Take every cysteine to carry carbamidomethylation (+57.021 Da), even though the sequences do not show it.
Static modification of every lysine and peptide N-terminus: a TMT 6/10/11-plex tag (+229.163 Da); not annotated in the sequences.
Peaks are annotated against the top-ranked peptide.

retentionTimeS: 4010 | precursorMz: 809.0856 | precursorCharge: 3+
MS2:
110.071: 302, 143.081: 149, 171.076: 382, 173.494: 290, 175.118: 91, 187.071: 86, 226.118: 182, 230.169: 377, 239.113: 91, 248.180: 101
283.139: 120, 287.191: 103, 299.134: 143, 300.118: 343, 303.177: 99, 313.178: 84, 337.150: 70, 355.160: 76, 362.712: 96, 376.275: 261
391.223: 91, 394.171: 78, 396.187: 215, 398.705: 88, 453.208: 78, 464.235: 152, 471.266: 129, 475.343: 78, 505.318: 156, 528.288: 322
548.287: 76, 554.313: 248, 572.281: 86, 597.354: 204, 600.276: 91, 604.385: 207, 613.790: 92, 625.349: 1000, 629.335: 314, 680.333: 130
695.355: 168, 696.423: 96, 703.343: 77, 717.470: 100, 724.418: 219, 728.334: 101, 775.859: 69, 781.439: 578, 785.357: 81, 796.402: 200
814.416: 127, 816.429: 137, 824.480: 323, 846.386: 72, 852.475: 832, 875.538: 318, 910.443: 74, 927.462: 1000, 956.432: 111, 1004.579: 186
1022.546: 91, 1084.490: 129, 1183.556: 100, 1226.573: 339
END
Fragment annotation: H immonium = 110.071, whole tag = 230.169, y1 = 376.275, y2 = 505.318, b4 = 548.287, y3 = 604.385, b5 = 695.355, y4 = 717.470, b12++ = 775.859, b6 = 796.402, b14-NH3++ = 846.386, y6 = 875.538, b7 = 956.432, y7 = 1004.579, b8 = 1084.490, b9 = 1183.556
First choice: SSSGFTCQVTHEGTIVEK - 0.99
PTMs: only the fixed ones; Molecular formula: C98[13C]8H171N25[15N]2O35S; Calculated monoisotopic mass: 2424.2361 Da; Precursor mass error: -0.5 ppm; Explained intensity: 22%; Backbone bonds with an ion: 12 of 17; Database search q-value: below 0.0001; Measured neutral mass: 2424.235 Da; Stretches of unproven order: S1-G4, T10-H11, G13-T14

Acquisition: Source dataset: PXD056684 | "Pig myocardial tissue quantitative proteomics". Sample source (organism): Sus scrofa domesticus. Sample conditions: strain: Large White; material: myocardial tissue. Protease for the digest: trypsin. The fragmentation method was HCD, and the measurements were made on Orbitrap Fusion.